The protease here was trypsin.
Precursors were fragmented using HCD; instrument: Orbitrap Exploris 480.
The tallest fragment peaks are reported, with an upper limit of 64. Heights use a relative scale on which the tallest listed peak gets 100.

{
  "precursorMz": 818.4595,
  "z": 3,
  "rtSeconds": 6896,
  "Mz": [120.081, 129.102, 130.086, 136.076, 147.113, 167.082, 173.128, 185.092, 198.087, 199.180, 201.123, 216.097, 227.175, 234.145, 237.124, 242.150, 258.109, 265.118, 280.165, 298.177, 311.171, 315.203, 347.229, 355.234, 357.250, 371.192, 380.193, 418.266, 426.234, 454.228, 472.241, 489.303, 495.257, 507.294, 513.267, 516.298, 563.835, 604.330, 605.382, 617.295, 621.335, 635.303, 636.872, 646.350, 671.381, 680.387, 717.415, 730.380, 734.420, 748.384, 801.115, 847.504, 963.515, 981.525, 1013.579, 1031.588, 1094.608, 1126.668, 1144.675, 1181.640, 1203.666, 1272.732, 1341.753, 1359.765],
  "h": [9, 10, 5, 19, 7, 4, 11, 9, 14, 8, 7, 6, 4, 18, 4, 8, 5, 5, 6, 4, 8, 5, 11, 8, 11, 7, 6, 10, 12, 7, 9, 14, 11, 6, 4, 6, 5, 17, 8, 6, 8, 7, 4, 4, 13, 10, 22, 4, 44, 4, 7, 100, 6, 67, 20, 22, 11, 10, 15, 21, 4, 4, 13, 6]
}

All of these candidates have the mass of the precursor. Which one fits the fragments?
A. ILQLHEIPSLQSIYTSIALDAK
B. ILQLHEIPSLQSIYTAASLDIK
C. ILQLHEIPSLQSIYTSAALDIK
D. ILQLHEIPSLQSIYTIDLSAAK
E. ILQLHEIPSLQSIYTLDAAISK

E, which is ILQLHEIPSLQSIYTLDAAISK. Matched ions (b and y): 17 for A, 17 for B, 17 for C, 19 for D and 22 for E.

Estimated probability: 0.99
Marked peaks: 147.113: y1, 234.145: y2, 347.229: y3, 418.266: y4, 489.303: y5, 604.330: y6, 717.415: y7, 981.525: y9, 1094.608: y10, 1181.640: y11, 227.175: b2, 355.234: b3, 605.382: b5, 734.420: b6, 847.504: b7, 1031.588: b9, 516.298: b9^2, 1144.675: b10, 1272.732: b11, 636.872: b11^2, 1359.765: b12, 680.387: b12^2, 129.102: y1-18, 130.086: y1-17, 201.123: y4-17^2, 963.515: y9-18, 646.350: y12-18^2, 1013.579: b9-18, 507.294: b9-18^2, 1126.668: b10-18, 563.835: b10-18^2, 1341.753: b12-18, 671.381: b12-18^2, 199.180: a2, 167.082: int. PS-18, 185.092: int. PS, 198.087: int. QS-18, 216.097: int. QS, 237.124: int. YT-28, 242.150: int. LQ, 258.109: int. DAA, 265.118: int. YT, 280.165: int. IPS-18, 298.177: int. IPS, 371.192: int. LDAA, 380.193: int. LHE, 426.234: int. PSLQ, 513.267: int. PSLQS, 136.076: immonium Y